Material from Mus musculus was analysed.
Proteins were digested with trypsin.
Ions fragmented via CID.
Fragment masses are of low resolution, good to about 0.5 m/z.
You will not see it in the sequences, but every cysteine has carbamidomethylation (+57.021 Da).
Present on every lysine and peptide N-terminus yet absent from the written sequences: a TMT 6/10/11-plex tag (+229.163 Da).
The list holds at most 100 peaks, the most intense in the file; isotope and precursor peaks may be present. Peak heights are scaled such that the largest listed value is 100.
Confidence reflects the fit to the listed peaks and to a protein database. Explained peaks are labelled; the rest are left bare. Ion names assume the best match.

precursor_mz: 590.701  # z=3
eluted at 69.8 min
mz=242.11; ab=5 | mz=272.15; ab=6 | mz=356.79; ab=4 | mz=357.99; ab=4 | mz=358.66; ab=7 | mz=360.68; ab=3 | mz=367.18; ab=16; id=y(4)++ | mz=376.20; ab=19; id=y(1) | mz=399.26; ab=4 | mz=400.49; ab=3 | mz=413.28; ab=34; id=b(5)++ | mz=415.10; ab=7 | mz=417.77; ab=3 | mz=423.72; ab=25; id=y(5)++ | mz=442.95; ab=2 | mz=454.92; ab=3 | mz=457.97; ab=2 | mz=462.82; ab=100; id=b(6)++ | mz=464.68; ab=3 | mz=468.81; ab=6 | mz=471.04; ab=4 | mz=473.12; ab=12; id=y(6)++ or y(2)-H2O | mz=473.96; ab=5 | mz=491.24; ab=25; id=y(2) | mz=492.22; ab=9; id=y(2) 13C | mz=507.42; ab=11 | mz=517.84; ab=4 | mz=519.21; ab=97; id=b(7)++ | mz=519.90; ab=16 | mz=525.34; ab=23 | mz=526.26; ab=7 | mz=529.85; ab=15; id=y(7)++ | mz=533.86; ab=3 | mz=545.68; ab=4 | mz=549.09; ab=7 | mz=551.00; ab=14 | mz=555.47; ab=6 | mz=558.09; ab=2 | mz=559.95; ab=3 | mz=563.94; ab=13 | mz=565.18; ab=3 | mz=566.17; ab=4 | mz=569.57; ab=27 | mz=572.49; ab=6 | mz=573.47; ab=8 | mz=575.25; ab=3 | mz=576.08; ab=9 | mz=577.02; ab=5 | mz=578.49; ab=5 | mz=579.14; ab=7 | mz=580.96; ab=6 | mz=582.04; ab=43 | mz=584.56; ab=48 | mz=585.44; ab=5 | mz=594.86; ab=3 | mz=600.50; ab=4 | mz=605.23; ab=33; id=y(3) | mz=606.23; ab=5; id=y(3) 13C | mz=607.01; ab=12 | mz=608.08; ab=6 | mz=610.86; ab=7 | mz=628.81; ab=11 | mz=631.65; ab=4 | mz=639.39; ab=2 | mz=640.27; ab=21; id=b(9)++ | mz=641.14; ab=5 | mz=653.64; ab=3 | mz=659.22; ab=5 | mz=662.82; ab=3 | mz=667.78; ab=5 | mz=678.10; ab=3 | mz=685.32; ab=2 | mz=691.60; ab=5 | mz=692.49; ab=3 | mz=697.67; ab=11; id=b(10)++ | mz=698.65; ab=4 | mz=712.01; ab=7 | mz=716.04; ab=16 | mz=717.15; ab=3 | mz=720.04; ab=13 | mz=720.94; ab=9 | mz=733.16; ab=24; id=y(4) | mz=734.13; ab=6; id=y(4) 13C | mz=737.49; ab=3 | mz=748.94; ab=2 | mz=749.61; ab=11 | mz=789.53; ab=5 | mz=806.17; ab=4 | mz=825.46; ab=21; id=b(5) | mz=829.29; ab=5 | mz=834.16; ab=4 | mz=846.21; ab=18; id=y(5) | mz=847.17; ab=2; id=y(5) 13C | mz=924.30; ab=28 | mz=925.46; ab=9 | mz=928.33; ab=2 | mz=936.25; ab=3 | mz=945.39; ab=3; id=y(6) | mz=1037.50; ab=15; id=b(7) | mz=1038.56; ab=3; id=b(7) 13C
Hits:
#1 IIQQIVIQNDK [0.99]
Formula: C74[13C]8H142N18[15N]2O22
Theoretical neutral mass: 1769.0817 Da
Bond coverage: 7 of 10
Protein match: Disheveled-associated activator of morphogenesis 1 (Daam1, Q8BPM0)
Residues: 408-418
Observed mass: 1769.081 Da